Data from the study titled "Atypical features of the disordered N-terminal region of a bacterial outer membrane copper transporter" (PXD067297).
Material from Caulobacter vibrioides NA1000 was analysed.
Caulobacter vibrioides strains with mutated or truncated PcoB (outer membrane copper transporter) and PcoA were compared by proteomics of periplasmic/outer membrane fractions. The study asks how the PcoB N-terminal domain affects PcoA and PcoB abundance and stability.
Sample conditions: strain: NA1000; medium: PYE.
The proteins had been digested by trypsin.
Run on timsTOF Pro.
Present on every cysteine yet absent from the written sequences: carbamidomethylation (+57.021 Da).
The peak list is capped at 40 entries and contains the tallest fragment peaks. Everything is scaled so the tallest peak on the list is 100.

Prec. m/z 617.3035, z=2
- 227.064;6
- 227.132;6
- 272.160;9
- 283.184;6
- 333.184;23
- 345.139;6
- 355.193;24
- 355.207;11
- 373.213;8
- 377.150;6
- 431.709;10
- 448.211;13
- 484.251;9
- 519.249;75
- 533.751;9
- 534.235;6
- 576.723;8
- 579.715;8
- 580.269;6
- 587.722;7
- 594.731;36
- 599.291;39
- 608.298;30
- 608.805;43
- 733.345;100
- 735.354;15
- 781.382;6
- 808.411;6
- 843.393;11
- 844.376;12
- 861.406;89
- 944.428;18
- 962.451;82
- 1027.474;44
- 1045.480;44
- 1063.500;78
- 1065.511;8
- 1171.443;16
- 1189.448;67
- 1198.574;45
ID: GLTTQDVADGTR
Est. probability: 0.99
PTMs: none; Molecular formula: C49H84N16O21; Calculated monoisotopic mass: 1232.5997 Da; Intensity explained: 64%; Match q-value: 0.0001; From protein: Helix-turn-helix DNA-binding protein RodZ (rodZ, A0A0H3C4V7); Precursor neutral mass: 1232.592 Da
Fragment annotation:
b3	272.160
y3	333.184
internal TQD	345.139
b4-H2O	355.193
b4	373.213
y4	448.211
y5	519.249
parent-H2O^2+	608.298
parent-H2O^2+ iso1	608.805
y7	733.345
y8-H2O	843.393
y8-NH3	844.376
y8	861.406
y9-H2O	944.428
y9	962.451
y10-H2O	1045.480
y10	1063.500